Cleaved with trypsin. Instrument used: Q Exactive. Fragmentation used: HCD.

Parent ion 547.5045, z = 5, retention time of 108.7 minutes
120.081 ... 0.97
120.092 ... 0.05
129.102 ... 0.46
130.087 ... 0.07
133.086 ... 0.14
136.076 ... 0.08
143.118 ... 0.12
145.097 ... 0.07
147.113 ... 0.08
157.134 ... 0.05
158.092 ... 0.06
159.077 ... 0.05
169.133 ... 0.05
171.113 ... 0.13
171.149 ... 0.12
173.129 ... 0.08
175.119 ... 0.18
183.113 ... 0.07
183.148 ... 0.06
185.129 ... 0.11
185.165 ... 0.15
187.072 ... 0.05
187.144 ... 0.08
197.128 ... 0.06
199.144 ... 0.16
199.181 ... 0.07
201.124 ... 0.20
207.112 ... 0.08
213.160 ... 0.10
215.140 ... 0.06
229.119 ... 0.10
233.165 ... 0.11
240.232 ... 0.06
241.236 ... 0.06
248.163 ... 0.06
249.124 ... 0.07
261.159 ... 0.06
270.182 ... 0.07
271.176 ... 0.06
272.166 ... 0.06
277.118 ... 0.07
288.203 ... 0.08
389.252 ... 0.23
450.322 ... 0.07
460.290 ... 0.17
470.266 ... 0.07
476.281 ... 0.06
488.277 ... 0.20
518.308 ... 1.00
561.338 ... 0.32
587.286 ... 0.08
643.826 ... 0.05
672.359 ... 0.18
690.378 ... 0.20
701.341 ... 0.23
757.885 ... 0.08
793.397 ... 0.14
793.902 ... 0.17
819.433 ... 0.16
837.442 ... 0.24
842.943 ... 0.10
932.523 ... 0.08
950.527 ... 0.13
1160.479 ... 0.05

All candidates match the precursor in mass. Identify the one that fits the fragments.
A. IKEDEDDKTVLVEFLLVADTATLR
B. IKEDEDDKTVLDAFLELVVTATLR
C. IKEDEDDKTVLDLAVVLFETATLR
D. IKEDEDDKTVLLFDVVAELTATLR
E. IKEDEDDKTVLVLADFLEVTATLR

C, that is, IKEDEDDKTVLDLAVVLFETATLR.

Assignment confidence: probable
Marked peaks:
ion	m/z
imm(F)	120.081
int(AV-28)	143.118
int(LA-28)	157.134
y1-17	158.092
int(AV)	171.113
int(VV-28)	171.149
int(TV-28)	173.129
y1	175.119
int(TV-18)	183.113
int(LA)	185.129
int(VL-28)	185.165
int(TL-28)	187.144
int(TL-18)	197.128
int(VV)	199.144
int(TV)	201.124
int(VL)	213.160
int(TL)	215.140
int(LD)	229.119
int(LF-28)	233.165
int(FE-28)	249.124
int(LF)	261.159
int(AVV)	270.182
y2-17	271.176
y5-18^2	272.166
int(FE)	277.118
y2	288.203
y3	389.252
y4	460.290
y5	561.338
b10^2	587.286
b11^2	643.826
y6-18	672.359
y6	690.378
b12^2	701.341
b13^2	757.885
b14^2	793.397
b14^2 iso1	793.902
y7-18	819.433
y7	837.442
b15^2	842.943
y8-18	932.523
y8	950.527